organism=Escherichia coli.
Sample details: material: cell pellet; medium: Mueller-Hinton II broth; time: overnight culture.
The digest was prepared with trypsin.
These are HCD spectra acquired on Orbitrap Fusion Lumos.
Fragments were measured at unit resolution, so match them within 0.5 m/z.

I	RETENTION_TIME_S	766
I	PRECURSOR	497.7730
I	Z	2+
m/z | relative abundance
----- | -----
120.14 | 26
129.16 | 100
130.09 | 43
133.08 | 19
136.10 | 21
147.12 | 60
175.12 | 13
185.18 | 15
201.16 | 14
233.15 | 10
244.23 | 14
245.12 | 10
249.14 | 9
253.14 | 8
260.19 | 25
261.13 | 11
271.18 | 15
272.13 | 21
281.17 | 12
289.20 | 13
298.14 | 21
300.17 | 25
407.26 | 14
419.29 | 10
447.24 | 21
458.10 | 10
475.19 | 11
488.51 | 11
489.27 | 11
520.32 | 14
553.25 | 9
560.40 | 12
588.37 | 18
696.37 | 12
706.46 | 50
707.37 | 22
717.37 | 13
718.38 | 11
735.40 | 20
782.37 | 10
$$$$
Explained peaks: 147.12 y(1), 260.19 y(2), 407.26 y(3), 520.32 y(4), 706.46 y(6), 289.20 b(2), 475.19 b(4), 588.37 b(5), 735.40 b(6), 129.16 y(1)-H2O, 271.18 b(2)-H2O, 272.13 b(2)-NH3, 458.10 b(4)-NH3, 717.37 b(6)-H2O, 133.08 a(1), 447.24 a(4), 120.14 imm(F), 707.37 y(6) M+1
Candidate sequences: {"C(cam)KGEIFLK": 0.99}
Modified residues: carbamidomethylation on C1 | Molecular formula: C45H75N11O12S | Precursor mass error: -0.3 ppm | Matched intensity: 60% | Bonds covered: 5 of 7 | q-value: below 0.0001 | From protein: L-threonine dehydratase catabolic TdcB (tdcB, P0AGF8) | Position in protein: 40-47 | Residues whose order the peaks leave open: C1-K2, G3-E4